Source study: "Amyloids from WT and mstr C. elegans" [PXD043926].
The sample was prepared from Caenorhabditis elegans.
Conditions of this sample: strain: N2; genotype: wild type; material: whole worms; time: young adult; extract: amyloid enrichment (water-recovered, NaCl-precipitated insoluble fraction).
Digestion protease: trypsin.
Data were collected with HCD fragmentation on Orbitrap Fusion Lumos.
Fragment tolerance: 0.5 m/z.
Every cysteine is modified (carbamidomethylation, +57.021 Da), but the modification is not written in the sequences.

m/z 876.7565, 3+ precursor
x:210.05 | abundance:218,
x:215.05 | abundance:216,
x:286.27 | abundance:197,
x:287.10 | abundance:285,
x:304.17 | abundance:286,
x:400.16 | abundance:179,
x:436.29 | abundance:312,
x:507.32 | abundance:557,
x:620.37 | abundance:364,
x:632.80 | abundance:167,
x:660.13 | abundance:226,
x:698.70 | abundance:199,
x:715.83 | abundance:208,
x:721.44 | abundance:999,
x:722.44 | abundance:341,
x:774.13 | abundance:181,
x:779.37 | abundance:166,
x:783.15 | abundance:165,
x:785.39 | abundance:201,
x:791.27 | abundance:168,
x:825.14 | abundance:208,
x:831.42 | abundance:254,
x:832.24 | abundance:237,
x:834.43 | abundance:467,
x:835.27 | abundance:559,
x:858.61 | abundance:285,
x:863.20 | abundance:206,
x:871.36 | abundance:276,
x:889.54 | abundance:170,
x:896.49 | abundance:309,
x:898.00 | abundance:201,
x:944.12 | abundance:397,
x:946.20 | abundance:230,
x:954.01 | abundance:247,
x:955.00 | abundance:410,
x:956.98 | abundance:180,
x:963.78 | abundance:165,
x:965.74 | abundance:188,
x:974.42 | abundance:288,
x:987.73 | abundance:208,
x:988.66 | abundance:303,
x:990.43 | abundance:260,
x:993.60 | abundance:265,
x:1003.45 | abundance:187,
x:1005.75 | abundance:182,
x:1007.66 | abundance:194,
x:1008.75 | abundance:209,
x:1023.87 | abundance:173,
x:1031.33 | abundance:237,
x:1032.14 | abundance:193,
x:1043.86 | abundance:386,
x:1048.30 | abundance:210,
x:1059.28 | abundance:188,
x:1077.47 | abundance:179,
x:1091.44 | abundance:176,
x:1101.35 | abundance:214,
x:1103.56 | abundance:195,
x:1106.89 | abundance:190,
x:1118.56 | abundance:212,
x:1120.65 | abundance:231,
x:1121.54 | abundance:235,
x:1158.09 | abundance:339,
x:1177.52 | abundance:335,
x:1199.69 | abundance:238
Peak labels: y3 +FNR 436.29 | y4 +A 507.32 | y5 +L 620.37 | y6 +T 721.44 | y7 +L 834.43 | y8 +K[Carbamyl] 1005.75 | y9 +D 1120.65 | b3 +MTA 304.17 | b13++ 632.80 | b17++ 898.00 | b10-NH3 990.43 | y6 isotope 722.44
Putative IDs:
* MTAMDGASKNAGEMIDK[Carbamyl]LTLAFNR - 40%
* another sequence or form - 60%
Measured neutral mass: 2627.248 Da